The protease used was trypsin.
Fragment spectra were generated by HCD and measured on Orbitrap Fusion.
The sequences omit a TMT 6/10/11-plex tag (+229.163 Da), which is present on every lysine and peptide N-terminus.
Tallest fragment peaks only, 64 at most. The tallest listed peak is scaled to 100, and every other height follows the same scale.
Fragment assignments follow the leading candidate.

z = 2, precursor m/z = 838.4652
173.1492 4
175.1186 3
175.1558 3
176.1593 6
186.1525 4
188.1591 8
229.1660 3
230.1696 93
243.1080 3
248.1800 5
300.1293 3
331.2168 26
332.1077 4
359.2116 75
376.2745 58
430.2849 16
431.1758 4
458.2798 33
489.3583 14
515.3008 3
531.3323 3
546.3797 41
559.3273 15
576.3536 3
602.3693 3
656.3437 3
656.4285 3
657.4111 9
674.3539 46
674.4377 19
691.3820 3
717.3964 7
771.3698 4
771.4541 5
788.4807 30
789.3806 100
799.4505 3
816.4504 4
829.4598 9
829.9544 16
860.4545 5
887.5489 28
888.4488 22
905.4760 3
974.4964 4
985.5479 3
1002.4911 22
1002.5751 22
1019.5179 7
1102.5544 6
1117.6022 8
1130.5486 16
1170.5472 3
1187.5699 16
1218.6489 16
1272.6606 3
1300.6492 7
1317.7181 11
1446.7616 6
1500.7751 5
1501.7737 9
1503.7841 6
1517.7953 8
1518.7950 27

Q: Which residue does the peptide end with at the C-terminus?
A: Lysine, written K.

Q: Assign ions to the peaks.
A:
- y1, 376.2745
- y2, 489.3583
- y3, 546.3797
- y4, 674.4377
- y5, 788.4807
- y6, 887.5489
- y7, 1002.5751
- y8, 1117.6022
- y9, 1218.6489
- y10, 1317.7181
- b1, 359.2116
- b2, 458.2798
- b3, 559.3273
- b4, 674.3539
- b5, 789.3806
- b6, 888.4488
- b7, 1002.4911
- b8, 1130.5486
- b9, 1187.5699
- b10, 1300.6492
- y4-H2O, 656.4285
- y4-NH3, 657.4111
- y5-NH3, 771.4541
- y7-NH3, 985.5479
- b4-H2O, 656.3437
- b5-H2O, 771.3698
- b9-NH3, 1170.5472
- a1, 331.2168
- a2, 430.2849
- a3, 531.3323
- a6, 860.4545
- a7, 974.4964
- a8, 1102.5544
- a10, 1272.6606
- parent-H2O²⁺, 829.4598
- parent-NH3²⁺, 829.9544
- internal-NQ, 243.1080
- internal-NQG, 300.1293
- internal-TDD, 332.1077
- internal-VTDD, 431.1758
- whole tag, 230.1696

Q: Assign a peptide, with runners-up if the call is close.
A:
#1 EVTDDVNQGLK (prob. 99%)

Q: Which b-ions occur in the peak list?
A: b1, b2, b3, b4, b5, b6, b7, b8, b9 and b10.

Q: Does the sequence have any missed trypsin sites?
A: Missed sites: 0.